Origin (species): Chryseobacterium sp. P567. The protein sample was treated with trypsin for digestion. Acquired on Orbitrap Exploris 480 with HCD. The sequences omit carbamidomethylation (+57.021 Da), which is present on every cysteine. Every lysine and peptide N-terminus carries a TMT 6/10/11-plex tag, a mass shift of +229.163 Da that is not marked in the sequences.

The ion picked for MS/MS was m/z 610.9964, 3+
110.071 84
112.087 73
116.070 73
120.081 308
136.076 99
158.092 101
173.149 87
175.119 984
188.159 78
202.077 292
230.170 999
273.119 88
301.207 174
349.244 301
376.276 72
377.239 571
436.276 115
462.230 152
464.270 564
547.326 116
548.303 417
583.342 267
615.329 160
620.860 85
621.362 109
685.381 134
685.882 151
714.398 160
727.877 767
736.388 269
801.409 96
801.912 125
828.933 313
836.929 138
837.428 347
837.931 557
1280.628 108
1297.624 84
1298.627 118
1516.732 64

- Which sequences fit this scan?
  FPFDKFETADR (confident, 99%)

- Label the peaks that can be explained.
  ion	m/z
imm. R-17	112.087
imm. F	120.081
y1-17	158.092
y1	175.119
tag ion	230.170
y2-17	273.119
a1	349.244
b1	377.239
y4	462.230
b5(2+)	547.326
y7(2+)	548.303
b6(2+)	620.860
b3	621.362
b7(2+)	685.381
b7(2+) iso1	685.882
y10(2+)	727.877
b4	736.388
b10(2+)	828.933

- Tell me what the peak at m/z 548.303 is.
  Ion: y7(2+). m/z: 548.303. Corresponds to the last 7 residues (KFETADR), charge 2+.

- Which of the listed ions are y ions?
  y1, y4, y7 and y10.

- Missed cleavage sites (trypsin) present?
  Yes, 1: after K5.

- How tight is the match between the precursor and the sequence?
  The calculated value is m/z 610.9979, and the resulting error is -2.4 ppm.